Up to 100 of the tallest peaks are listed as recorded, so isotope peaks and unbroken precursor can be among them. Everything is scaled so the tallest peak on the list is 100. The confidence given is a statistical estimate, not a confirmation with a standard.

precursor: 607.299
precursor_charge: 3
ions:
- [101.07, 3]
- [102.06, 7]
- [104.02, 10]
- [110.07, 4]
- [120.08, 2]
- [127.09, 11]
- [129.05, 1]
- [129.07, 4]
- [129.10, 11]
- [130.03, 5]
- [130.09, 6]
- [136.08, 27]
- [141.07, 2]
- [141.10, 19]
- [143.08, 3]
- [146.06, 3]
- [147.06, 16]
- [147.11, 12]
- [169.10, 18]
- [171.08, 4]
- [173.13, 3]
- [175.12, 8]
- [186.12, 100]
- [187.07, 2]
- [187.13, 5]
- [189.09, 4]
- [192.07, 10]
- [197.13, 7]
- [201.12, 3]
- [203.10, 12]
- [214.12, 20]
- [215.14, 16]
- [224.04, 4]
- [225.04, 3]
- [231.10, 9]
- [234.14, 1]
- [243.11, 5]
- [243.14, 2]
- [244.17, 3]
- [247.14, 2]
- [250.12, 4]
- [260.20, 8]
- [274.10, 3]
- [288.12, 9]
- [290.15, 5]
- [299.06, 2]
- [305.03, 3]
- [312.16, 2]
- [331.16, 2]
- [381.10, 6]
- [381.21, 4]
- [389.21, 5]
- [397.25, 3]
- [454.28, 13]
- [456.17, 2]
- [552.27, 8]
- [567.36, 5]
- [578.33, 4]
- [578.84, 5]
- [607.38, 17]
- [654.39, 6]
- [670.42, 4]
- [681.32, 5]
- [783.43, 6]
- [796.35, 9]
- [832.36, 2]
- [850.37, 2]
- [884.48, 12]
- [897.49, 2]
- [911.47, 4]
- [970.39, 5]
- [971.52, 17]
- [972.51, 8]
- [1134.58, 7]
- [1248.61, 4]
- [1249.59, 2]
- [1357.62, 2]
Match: NVTEGANYSTESIGHIK (prob. 0.99)
Modified residues: none; Molecular formula: C77H122N22O29; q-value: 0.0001; Source protein: Uncharacterized protein YqaP (yqaP, P45913); Location: 238-254; Neutral mass: 1818.875 Da
Ions assigned: 101.07 -> internal GA-CO, 102.06 -> immonium E, 110.07 -> immonium H, 129.07 -> internal GA, 129.10 -> y1-H2O, 130.09 -> y1-NH3, 136.08 -> immonium Y, 147.11 -> y1, 171.08 -> internal ST-H2O, 173.13 -> internal VT-CO, 186.12 -> a2, 187.07 -> internal EG, 187.13 -> a2 iso1, 189.09 -> internal ST, 201.12 -> internal VT, 203.10 -> internal TE-CO, 214.12 -> b2, 231.10 -> internal TE, 243.11 -> internal GAN, 260.20 -> y2, 288.12 -> internal TEG, 397.25 -> y3, 454.28 -> y4, 567.36 -> y5, 654.39 -> y6, 783.43 -> y7, 884.48 -> y8, 971.52 -> y9, 1134.58 -> y10, 1248.61 -> y11

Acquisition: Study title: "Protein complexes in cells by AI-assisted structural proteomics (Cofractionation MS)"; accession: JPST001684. Source species: Bacillus subtilis subsp. subtilis str. 168. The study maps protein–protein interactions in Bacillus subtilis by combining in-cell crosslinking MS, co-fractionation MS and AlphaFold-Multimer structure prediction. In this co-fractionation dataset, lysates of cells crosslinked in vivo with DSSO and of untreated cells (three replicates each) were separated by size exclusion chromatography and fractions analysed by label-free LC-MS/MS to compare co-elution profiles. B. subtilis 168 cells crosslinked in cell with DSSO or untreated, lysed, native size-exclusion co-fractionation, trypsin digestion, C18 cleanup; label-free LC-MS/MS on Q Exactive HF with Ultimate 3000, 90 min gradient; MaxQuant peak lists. Sample conditions: strain: 168. Digestion enzyme: trypsin.